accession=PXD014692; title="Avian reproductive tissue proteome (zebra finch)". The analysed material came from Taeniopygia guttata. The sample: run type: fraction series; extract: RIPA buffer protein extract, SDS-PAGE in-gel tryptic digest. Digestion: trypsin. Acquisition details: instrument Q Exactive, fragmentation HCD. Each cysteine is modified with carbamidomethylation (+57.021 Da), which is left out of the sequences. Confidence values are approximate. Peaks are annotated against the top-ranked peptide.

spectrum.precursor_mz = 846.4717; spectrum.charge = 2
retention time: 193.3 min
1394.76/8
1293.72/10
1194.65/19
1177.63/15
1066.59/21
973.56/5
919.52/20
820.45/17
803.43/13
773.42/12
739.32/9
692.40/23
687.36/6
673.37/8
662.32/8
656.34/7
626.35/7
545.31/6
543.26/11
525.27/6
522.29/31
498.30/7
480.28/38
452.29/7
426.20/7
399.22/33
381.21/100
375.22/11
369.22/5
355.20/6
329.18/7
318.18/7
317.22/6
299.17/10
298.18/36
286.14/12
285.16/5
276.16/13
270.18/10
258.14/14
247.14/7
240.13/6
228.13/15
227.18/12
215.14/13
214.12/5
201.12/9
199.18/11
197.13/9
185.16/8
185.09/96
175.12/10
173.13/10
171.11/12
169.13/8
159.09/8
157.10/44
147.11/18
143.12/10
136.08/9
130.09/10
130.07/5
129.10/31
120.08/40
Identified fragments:
- y1 +K, 147.11
- y2 +E, 276.16
- y3 +V, 375.22
- y4 +F, 522.29
- y6 +GI, 692.40
- y7 +Q, 820.45
- y8 +V, 919.52
- y9 +F, 1066.59
- y10 +Q, 1194.65
- y11 +V, 1293.72
- y12 +T, 1394.76
- b2 +(+26)-SA, 185.09
- b3 +L, 298.18
- b4 +T, 399.22
- b5 +V, 498.30
- b6 +Q, 626.35
- b7 +F, 773.42
- y1-H2O, 129.10
- y1-NH3, 130.09
- y2-H2O, 258.14
- y7-NH3, 803.43
- y10-NH3, 1177.63
- b4-H2O, 381.21
- b5-H2O, 480.28
- a2, 157.10
- a3, 270.18
- GI-CO internal, 143.12
- GI internal, 171.11
- TV-CO internal, 173.13
- LT-H2O internal, 197.13
- TV internal, 201.12
- LT internal, 215.14
- VQ internal, 228.13
- FV internal, 247.14
- VQG internal, 285.16
- GIF internal, 318.18
- TVQ internal, 329.18
- imm. F, 120.08
Top hit: (+26)-SALTVQFVQGIFVEK
Certainty: 90%
Modified residues: an acetaldehyde adduct on the N-terminus
Precursor mass error: -0.3 ppm
Intensity explained: 80%
Backbone bonds with an ion: 12 of 14
Observed mass: 1690.929 Da
Order not fixed by the main ion series: S1-A2, G10-I11